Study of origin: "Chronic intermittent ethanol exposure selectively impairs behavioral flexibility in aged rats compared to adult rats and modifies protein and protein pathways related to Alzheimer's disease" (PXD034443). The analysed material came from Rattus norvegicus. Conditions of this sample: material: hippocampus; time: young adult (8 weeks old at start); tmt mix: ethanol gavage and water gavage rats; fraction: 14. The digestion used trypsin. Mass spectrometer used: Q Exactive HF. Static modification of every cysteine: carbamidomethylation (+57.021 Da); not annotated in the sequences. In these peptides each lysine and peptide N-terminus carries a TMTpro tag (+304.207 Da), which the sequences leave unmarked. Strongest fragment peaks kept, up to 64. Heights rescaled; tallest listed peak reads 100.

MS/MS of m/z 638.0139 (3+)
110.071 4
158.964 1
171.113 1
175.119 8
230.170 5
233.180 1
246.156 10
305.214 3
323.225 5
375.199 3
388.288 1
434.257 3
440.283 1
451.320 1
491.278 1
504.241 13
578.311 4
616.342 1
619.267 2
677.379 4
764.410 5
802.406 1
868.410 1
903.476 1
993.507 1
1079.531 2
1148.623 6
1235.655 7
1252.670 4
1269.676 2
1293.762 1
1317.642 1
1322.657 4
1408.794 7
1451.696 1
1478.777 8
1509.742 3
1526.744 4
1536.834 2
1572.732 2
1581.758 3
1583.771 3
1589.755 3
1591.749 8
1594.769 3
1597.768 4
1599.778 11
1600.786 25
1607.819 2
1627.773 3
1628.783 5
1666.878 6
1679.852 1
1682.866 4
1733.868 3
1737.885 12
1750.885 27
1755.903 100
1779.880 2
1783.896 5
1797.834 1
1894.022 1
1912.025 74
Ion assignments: y1 = 175.119, y2 = 246.156, whole tag = 305.214, y3 = 375.199, b1 = 434.257, b2 = 491.278, y4 = 504.241, b3 = 578.311, y5 = 619.267, b4 = 677.379, b5 = 764.410, internal-PKDEE = 903.476, y7 = 1148.623, y8 = 1235.655, b7 = 1293.762, b8 = 1408.794, y11 = 1478.777, b10 = 1666.878, prec = 1912.025
First choice: EGSVSPKDEEAR
Chance of being right: 0.99
Molecular formula: C68[13C]14H136N18[15N]4O29; Precursor mass error: +0.2 ppm; Matched intensity: 37%; Backbone bonds with an ion: 10 of 11; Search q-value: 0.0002; Protein's organism: Rattus norvegicus; Order not fixed by the main ion series: P6-K7